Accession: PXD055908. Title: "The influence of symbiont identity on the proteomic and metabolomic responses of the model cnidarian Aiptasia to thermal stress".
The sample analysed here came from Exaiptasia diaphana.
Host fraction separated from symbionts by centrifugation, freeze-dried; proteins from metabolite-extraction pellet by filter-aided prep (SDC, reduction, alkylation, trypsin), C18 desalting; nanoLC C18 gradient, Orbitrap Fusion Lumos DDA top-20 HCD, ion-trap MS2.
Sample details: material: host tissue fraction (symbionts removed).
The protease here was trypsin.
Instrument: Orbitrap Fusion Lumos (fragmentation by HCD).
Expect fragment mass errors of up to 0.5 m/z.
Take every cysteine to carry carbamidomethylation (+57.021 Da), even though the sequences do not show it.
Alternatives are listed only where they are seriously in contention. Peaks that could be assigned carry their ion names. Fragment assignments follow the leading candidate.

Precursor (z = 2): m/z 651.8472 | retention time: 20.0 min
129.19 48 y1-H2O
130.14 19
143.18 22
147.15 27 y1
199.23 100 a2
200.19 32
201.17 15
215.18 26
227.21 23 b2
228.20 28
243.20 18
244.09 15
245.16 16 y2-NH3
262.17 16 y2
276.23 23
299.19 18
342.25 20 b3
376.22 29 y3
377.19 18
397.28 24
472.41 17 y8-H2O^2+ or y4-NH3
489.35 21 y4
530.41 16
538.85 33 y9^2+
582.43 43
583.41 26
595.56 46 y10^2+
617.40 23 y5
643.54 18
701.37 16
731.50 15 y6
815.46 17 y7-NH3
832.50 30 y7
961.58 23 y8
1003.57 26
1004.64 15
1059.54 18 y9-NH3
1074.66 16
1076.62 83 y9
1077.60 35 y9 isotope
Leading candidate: LLDETNKLNDK
How sure: almost certain
Formula: C55H95N15O21; Monoisotopic mass: 1301.6827 Da; Error: -2.2 ppm; Share of listed intensity explained: 60%; Bonds covered: 10 of 10; Stretches of unproven order: none